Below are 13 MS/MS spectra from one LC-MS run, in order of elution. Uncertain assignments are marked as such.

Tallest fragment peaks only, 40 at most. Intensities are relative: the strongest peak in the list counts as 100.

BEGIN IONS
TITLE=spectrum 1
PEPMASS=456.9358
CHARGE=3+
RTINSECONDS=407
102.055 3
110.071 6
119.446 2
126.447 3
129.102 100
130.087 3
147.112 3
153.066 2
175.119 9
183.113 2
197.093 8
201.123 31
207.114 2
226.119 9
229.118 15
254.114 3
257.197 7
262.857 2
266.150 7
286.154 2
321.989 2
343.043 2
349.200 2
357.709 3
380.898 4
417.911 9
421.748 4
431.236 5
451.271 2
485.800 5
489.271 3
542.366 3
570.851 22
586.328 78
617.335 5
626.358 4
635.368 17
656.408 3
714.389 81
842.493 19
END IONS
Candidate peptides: {"VEGLKKPSVQQR": "very high"}
Order taken from the database: G3-L4, S8-V9
Ions assigned:
* 102.06 = Imm-E
* 175.12 = y1
* 201.12 = a2
* 229.12 = b2
* 257.20 = int(KK)
* 286.15 = y2-NH3
* 380.90 = y10(3+)
* 421.75 = y7(2+)
* 431.24 = y3
* 485.80 = y8(2+)
* 570.85 = y10(2+)
* 617.34 = y5
* 626.36 = y11-H2O(2+)
* 635.37 = y11(2+)
* 714.39 = y6
* 842.49 = y7

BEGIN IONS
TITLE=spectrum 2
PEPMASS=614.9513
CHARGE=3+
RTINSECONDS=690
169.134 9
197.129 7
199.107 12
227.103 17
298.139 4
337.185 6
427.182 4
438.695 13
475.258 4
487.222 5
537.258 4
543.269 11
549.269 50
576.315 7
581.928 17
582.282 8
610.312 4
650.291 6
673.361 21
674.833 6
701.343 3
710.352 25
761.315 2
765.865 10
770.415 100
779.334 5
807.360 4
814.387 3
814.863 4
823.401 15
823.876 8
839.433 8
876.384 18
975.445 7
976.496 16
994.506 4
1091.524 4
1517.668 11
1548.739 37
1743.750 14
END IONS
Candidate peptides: {"VPEAEKDHS(ph)PPTVNSR": "high"}
Order taken from the database: A4-S9, V13-R16
Ions assigned:
* 169.13 = a2
* 197.13 = b2
* 199.11 = int(PT)
* 227.10 = int(PE)
* 298.14 = int(PEA)
* 337.19 = y6(2+)
* 427.18 = int(PEAE)
* 475.26 = y4
* 576.32 = y5
* 581.93 = y15(3+)
* 582.28 = parent-H3PO4(3+)
* 610.31 = y11-H3PO4(2+)
* 650.29 = y11-H2O(2+)
* 673.36 = y6
* 674.83 = y12-H3PO4(2+)
* 710.35 = y13-H3PO4(2+)
* 770.42 = y7
* 814.86 = y14-H2O(2+)
* 823.40 = y15-H3PO4(2+)
* 823.88 = y14(2+)
* 839.43 = y8-H3PO4
* 975.45 = b9-H3PO4
* 976.50 = y9-H3PO4
* 1091.52 = y10-H3PO4
* 1517.67 = y13
* 1548.74 = y14-H3PO4
* 1743.75 = y15

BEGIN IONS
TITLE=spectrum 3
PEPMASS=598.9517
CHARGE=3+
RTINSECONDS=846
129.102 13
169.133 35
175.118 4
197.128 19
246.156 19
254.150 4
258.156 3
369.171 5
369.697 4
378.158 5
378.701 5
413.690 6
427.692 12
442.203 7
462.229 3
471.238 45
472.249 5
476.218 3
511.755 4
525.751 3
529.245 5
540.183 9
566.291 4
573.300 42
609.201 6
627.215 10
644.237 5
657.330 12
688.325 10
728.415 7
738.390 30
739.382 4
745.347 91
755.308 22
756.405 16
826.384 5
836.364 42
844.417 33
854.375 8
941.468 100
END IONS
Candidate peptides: {"TRS(ph)DSKVPVGDTPEAR": "very high"}
Order taken from the database: T1-R2, S3-D4, P13-E14
Ions assigned:
* 169.13 = int(VP-CO)
* 175.12 = y1
* 197.13 = int(VP)
* 246.16 = y2
* 254.15 = int(PVG)
* 258.16 = b2
* 378.16 = b6(2+)
* 378.70 = b7-H3PO4(2+)
* 427.69 = b7(2+)
* 442.20 = b4-H3PO4
* 462.23 = y9-H2O(2+)
* 471.24 = y9(2+)
* 472.25 = y4
* 476.22 = b8(2+)
* 525.75 = b9(2+)
* 540.18 = b4
* 566.29 = parent-H3PO4(3+)
* 573.30 = y5
* 609.20 = b5-H2O
* 627.22 = b5
* 657.33 = b6-H3PO4
* 688.33 = y6
* 745.35 = y7
* 755.31 = b6
* 756.41 = b7-H3PO4
* 826.38 = a7
* 836.36 = b7-H2O
* 844.42 = y8
* 854.38 = b7
* 941.47 = y9

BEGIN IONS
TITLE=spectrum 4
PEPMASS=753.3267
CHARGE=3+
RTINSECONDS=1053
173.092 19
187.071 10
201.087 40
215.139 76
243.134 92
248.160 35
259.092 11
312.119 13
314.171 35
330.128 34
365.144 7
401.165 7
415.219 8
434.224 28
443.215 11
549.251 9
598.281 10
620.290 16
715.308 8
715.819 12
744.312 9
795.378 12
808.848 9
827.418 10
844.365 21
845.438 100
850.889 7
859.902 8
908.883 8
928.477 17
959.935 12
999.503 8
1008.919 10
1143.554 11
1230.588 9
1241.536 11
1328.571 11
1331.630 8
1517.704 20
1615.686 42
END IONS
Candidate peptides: {"LEAEEAGETSGSAT(ph)PKADGETK": "high", "LEAEEAGETSGS(ph)ATPKADGETK": "very low"}
Order taken from the database: L1-E2, E5-A6, G7-E8, G11-T14, P15-K16, G19-E20, T21-K22
Ions assigned under the best match:
* 173.09 = int(EA-CO)
* 187.07 = int(GE)
* 201.09 = int(EA)
* 215.14 = a2
* 243.13 = b2
* 248.16 = y2
* 259.09 = int(EE)
* 312.12 = int(EAE-H2O)
* 314.17 = b3
* 330.13 = int(EAE)
* 401.17 = int(AEEA)
* 415.22 = a4
* 434.22 = y4
* 443.22 = b4
* 549.25 = y5
* 598.28 = int(PKADGE)
* 620.29 = y6
* 715.31 = y14(2+)
* 827.42 = y8-H2O
* 845.44 = y8
* 928.48 = y9-H3PO4
* 999.50 = y10-H3PO4
* 1143.55 = y12-H3PO4
* 1230.59 = y13-H3PO4
* 1241.54 = y12
* 1328.57 = y13
* 1331.63 = y14-H3PO4
* 1517.70 = y16-H3PO4
* 1615.69 = y16

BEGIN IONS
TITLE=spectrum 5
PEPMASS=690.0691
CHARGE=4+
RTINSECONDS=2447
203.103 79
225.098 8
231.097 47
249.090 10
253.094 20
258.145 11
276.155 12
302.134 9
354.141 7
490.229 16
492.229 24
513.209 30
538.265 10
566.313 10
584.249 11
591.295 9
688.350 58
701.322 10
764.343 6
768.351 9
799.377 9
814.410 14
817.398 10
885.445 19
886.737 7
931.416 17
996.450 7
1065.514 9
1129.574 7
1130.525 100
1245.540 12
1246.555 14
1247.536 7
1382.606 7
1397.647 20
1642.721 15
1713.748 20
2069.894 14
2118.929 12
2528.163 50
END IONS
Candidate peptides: {"TEALSHEYLAPYHDPTDEPVSEEK": "very high"}
Order taken from the database: T1-E2, L4-H6, P11-Y12, P15-D17, E23-K24
Ions assigned:
* 203.10 = y3(2+)
* 225.10 = int(SH)
* 231.10 = b2
* 253.09 = int(HD)
* 258.15 = y2-H2O
* 276.16 = y2
* 302.13 = b3
* 354.14 = int(SHE)
* 492.23 = y4
* 513.21 = int(PYHD)
* 591.30 = y5
* 688.35 = y6
* 768.35 = b7
* 799.38 = y7-H2O
* 817.40 = y7
* 931.42 = b8
* 1130.53 = y10
* 1245.54 = y11
* 1382.61 = y12
* 1642.72 = y14
* 1713.75 = y15
* 2069.89 = b18
* 2118.93 = y18

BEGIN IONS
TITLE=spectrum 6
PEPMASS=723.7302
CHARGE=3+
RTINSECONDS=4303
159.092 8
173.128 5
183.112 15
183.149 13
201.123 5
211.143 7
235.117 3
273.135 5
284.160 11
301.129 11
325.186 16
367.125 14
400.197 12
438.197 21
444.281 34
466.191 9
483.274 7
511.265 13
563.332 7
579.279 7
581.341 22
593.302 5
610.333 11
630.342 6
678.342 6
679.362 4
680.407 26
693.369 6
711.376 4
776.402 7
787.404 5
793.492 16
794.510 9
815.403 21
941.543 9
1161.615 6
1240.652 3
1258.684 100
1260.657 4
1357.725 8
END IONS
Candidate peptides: {"VTTPINWVPGD(-h2o)DVIVHPSIK": "very low", "VTTPINWVPGDD(-h2o)VIVHPSIK": "very low"}
Ions assigned under the best match:
* 159.09 = Imm-W
* 173.13 = a2
* 183.11 = b2-H2O
* 183.15 = int(PI-CO)
* 201.12 = b2
* 211.14 = int(PI)
* 235.12 = int(HP)
* 273.14 = int(NW-CO)
* 284.16 = b3-H2O
* 301.13 = int(NW)
* 325.19 = int(PIN)
* 367.13 = int(PGD(-h2o)D)
* 400.20 = int(NWV)
* 444.28 = y4
* 466.19 = int(PGD(-h2o)DV)
* 511.27 = int(PINW)
* 563.33 = y5-H2O
* 579.28 = int(PGD(-h2o)DVI)
* 581.34 = y5
* 610.33 = int(PINWV)
* 680.41 = y6
* 793.49 = y7
* 1161.62 = y11
* 1258.68 = y12

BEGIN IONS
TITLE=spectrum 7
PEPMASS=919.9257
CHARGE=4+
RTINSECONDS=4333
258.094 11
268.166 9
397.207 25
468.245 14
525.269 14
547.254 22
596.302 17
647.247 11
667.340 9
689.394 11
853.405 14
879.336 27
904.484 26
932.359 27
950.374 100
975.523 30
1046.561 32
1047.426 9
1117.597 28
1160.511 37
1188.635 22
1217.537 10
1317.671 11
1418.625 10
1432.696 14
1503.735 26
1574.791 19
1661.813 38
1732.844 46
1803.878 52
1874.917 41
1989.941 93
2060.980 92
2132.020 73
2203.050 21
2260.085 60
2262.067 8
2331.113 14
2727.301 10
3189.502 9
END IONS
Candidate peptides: {"C(pyrocam)PYKDTMAPIGEAGAAADAAASAADEAAAASQGTAGAGKK": "moderate"}
Ions assigned:
* 268.17 = int(PIG)
* 397.21 = int(PIGE)
* 468.25 = int(PIGEA)
* 525.27 = int(PIGEAG)
* 647.25 = b5
* 689.39 = y8
* 879.34 = b7
* 904.48 = y10
* 932.36 = b8-H2O
* 950.37 = b8
* 975.52 = y11
* 1046.56 = y12
* 1047.43 = b9
* 1117.60 = y13
* 1160.51 = b10
* 1188.64 = y14
* 1217.54 = b11
* 1317.67 = y15
* 1432.70 = y16
* 1503.74 = y17
* 1574.79 = y18
* 1661.81 = y19
* 1732.84 = y20
* 1803.88 = y21
* 1874.92 = y22
* 1989.94 = y23
* 2060.98 = y24
* 2132.02 = y25
* 2203.05 = y26
* 2260.09 = y27
* 2331.11 = y28
* 2727.30 = y32

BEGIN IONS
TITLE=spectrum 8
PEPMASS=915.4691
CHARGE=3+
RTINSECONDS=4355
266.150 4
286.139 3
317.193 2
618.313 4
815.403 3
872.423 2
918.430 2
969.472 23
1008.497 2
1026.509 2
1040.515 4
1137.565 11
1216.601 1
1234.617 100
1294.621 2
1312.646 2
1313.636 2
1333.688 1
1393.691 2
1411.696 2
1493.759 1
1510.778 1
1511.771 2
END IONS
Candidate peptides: {"GLDLN(deam)SAGPSIGTAGVVPPAPGPQASDAAR": "moderate"}
Ions assigned:
* 266.15 = int(PPA)
* 286.14 = b3
* 317.19 = y3
* 815.40 = y8
* 872.42 = y9
* 969.47 = y10
* 1008.50 = b11-H2O
* 1026.51 = b11
* 1040.52 = y11
* 1137.57 = y12
* 1216.60 = y13-H2O
* 1234.62 = y13
* 1294.62 = b15-H2O
* 1312.65 = b15
* 1333.69 = y14
* 1393.69 = b16-H2O
* 1411.70 = b16
* 1493.76 = b17-NH3
* 1510.78 = b17
* 1511.77 = b17 iso1

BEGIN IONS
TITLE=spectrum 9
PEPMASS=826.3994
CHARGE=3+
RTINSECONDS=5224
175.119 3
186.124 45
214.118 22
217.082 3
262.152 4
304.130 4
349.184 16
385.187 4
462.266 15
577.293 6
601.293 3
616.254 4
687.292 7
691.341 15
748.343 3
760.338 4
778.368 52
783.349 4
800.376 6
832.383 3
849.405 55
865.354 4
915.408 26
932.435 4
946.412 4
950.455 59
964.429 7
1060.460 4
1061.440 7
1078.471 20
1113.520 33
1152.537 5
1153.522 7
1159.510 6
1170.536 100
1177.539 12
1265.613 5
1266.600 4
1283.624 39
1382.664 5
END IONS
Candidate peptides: {"NVSEAEALDYVLGYTASNDISSR picked at isotope +3": "very high"}
Order taken from the database: N1-V2, S3-V11
Ions assigned:
* 175.12 = y1
* 186.12 = a2
* 214.12 = b2
* 217.08 = int(SE)
* 262.15 = y2
* 349.18 = y3
* 462.27 = y4
* 577.29 = y5
* 691.34 = y6
* 778.37 = y7
* 832.38 = y8-NH3
* 849.41 = y8
* 932.44 = y9-H2O
* 950.46 = y9
* 1113.52 = y10
* 1152.54 = y11-H2O
* 1153.52 = y11-NH3
* 1170.54 = y11
* 1265.61 = y12-H2O
* 1266.60 = y12-NH3
* 1283.62 = y12

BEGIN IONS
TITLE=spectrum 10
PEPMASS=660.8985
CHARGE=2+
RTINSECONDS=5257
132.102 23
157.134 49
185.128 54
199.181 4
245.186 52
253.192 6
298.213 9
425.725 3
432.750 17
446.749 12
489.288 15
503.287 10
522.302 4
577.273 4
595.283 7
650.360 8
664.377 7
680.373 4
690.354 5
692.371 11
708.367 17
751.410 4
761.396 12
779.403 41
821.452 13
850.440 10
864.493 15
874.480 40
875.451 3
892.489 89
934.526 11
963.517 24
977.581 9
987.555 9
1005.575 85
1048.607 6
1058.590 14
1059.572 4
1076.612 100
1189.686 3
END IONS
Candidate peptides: {"ALLEQHSLLALL": "very high"}
Order taken from the database: A1-L2, E4-H6
Ions assigned:
* 132.10 = y1
* 157.13 = a2
* 185.13 = b2
* 245.19 = y2
* 298.21 = b3
* 446.75 = b8(2+)
* 503.29 = b9(2+)
* 664.38 = a6
* 692.37 = b6
* 751.41 = a7
* 761.40 = b7-H2O
* 779.40 = b7
* 864.49 = a8
* 874.48 = b8-H2O
* 875.45 = b8-NH3
* 892.49 = b8
* 977.58 = a9
* 987.56 = b9-H2O
* 1005.58 = b9
* 1058.59 = b10-H2O
* 1059.57 = b10-NH3
* 1076.61 = b10
* 1189.69 = b11

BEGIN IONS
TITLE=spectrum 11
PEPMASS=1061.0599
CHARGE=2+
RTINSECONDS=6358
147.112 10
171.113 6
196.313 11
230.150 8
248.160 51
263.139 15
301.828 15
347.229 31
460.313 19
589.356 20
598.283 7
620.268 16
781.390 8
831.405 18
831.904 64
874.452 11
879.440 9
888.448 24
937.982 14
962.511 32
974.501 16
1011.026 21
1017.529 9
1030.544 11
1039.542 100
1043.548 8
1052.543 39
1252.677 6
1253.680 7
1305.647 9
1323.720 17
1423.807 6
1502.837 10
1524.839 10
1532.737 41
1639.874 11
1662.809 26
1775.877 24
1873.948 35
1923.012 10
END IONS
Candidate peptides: {"TPGGGLDTVAGTLAALDEIVTK with a sodium ion in place of a proton (+21.982 Da); the site is not settled": "low"}
Ions assigned:
* 147.11 = y1
* 171.11 = a2
* 230.15 = y2-H2O
* 248.16 = y2
* 347.23 = y3
* 460.31 = y4
* 589.36 = y5
* 598.28 = b7
* 1052.54 = parent-NH3(2+)
* 1252.68 = y12
* 1253.68 = y12 iso1
* 1323.72 = y13
* 1873.95 = b20
* 1923.01 = y20

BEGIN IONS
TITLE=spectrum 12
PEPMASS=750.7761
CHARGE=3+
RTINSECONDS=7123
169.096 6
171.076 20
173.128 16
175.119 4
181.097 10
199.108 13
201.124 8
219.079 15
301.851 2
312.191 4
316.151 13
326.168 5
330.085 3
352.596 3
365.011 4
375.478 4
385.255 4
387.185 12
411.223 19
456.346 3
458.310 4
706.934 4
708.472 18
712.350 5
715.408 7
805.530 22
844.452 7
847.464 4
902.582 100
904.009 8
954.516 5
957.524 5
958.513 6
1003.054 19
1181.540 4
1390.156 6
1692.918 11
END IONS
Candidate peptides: {"SLDAIDPIPALELPPPIIPLR": "high"}
Order taken from the database: S1-L2, I5-P7, I8-L13, P16-I18, P19-L20
Ions assigned:
* 169.10 = int(PA)
* 173.13 = a2
* 175.12 = y1
* 201.12 = b2
* 316.15 = b3
* 326.17 = int(IDP)
* 385.26 = y3
* 387.19 = b4
* 411.22 = int(PALE)
* 708.47 = y6
* 712.35 = b7
* 805.53 = y7
* 902.58 = y8

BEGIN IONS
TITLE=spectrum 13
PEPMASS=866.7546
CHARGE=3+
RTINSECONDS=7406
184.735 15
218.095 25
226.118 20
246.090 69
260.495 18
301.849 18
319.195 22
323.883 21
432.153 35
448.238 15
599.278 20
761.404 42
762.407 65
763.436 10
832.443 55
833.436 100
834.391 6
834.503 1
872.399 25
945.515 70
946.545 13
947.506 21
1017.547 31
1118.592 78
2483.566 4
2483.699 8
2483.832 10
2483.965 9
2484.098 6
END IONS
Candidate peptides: {"NMADVYPSLSEMAATALAALEEATK picked at isotope +1": "high"}
Order taken from the database: N1-M2, A3-D4, V5-A16, A19-E21, A23-K25
Ions assigned:
* 218.10 = a2
* 246.09 = b2
* 319.20 = y3
* 432.15 = b4
* 448.24 = y4
* 761.40 = y7
* 762.41 = y7 iso1
* 832.44 = y8
* 945.52 = y9

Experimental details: The sample material stems from Sordaria macrospora. Recorded for this sample: strain: R19027 (wild type); genotype: wild type; genome: PRJNA391581; material: mycelium; time: 7 days; medium: BMM liquid medium; method: trypsin digestion, pH 8. Proteolysis: trypsin.